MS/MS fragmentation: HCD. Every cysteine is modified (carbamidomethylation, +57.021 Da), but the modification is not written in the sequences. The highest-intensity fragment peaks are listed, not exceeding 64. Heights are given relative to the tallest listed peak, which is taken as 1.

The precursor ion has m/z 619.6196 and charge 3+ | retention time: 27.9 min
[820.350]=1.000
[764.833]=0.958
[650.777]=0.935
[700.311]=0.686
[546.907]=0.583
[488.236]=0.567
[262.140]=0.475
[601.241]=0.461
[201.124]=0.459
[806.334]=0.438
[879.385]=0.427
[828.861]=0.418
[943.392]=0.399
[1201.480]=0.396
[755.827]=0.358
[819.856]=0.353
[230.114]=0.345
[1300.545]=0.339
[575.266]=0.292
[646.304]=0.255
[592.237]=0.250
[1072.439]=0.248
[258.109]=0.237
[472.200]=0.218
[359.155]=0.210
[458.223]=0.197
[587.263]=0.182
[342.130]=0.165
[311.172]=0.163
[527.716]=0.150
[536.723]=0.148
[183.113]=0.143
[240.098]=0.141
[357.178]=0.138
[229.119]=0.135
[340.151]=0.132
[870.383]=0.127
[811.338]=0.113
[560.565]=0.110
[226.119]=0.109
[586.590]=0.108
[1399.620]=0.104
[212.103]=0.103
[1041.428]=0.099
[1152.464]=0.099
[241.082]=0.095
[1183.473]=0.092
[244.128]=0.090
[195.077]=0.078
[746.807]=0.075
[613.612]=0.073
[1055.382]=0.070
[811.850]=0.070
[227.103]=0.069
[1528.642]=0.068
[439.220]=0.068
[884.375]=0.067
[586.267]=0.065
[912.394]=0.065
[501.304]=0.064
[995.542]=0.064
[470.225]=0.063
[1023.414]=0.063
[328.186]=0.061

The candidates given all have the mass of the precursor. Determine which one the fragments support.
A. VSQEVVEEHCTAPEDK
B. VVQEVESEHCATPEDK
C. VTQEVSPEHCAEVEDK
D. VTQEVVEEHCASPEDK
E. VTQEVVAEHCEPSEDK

D, namely VTQEVVEEHCASPEDK. Ion matches (b and y): 4 for A, 4 for B, 11 for C, 21 for D and 14 for E.

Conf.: 0.99
Fragment ions: b2-H2O at 183.113; b2 at 201.124; int(TQ-H2O) at 212.103; int(PE) at 227.103; int(EV) at 229.119; int(TQ) at 230.114; int(QE-H2O) at 240.098; y2-H2O at 244.128; int(QE) at 258.109; y2 at 262.140; b3-H2O at 311.172; int(EVV) at 328.186; int(PED) at 342.130; int(QEV) at 357.178; int(TQE) at 359.155; b4 at 458.223; y4-H2O at 470.225; y8++ at 472.200; y4 at 488.236; y9-H2O++ at 527.716; y9++ at 536.723; y5 at 575.266; y15+++ at 586.590; y10-H2O++ at 592.237; y10++ at 601.241; precursor-H2O+++ at 613.612; y6 at 646.304; y11++ at 650.777; y12++ at 700.311; y13-H2O++ at 755.827; y13++ at 764.833; y7 at 806.334; y14-H2O++ at 819.856; y14-NH3++ at 820.350; y14++ at 828.861; y15-H2O++ at 870.383; y15++ at 879.385; y8 at 943.392; y9 at 1072.439; y10-H2O at 1183.473; y10 at 1201.480; y11 at 1300.545; y12 at 1399.620; y13 at 1528.642